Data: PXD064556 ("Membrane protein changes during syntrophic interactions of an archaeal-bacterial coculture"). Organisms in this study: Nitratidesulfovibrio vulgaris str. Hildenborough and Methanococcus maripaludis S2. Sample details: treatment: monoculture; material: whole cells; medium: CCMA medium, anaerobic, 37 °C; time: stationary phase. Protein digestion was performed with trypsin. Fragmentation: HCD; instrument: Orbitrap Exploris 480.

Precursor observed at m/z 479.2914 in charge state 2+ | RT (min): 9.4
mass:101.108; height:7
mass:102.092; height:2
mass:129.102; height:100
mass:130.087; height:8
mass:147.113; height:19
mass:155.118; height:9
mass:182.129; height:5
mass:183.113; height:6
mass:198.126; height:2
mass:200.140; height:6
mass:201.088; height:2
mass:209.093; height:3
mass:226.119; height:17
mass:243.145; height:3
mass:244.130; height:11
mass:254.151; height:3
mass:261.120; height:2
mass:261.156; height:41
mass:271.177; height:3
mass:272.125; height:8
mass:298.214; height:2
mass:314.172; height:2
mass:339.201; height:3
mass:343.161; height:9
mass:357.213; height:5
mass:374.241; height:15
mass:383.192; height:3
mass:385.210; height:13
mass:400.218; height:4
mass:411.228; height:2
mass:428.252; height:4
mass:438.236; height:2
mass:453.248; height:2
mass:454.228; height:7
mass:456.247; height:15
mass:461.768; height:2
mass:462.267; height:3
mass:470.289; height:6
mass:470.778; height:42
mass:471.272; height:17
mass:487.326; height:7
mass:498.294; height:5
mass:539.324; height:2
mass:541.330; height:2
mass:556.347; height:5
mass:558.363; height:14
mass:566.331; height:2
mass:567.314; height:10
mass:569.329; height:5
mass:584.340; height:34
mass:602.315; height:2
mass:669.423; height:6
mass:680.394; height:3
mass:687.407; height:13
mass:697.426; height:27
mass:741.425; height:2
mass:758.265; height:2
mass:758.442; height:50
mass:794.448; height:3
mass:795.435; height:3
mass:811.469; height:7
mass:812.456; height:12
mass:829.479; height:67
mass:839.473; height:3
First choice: KAAEALINK
Probability correct: 99%
Modifications: none; Theoretical neutral mass: 956.5655 Da; Explained intensity: 84%; Protein match: Tetrahydromethanopterin S-methyltransferase subunit H (mtrH, Q6LWY7); Stretches of unproven order: none
Fragment matches: a1 101.108, y1-H2O 129.102, y1-NH3 130.087, y1 147.113, b2-H2O 182.129, b2-NH3 183.113, b2 200.140, internal AE 201.088, y2-H2O 243.145, y2-NH3 244.130, b3-NH3 254.151, y2 261.156, b3 271.177, internal AAE 272.125, internal ALI 298.214, internal EAL 314.172, internal AAEA 343.161, y3-NH3 357.213, y3 374.241, b4-NH3 383.192, internal AEAL 385.210, b4 400.218, b5-H2O 453.248, b5-NH3 454.228, p-H2O++ 470.289, p-NH3++ 470.778, y4 487.326, y5-NH3 541.330, a6 556.347, y5 558.363, b6-H2O 566.331, b6-NH3 567.314, b6 584.340, b7-NH3 680.394, y6 687.407, b7 697.426, y7 758.442, b8-NH3 794.448, b8 811.469, y8-NH3 812.456, y8 829.479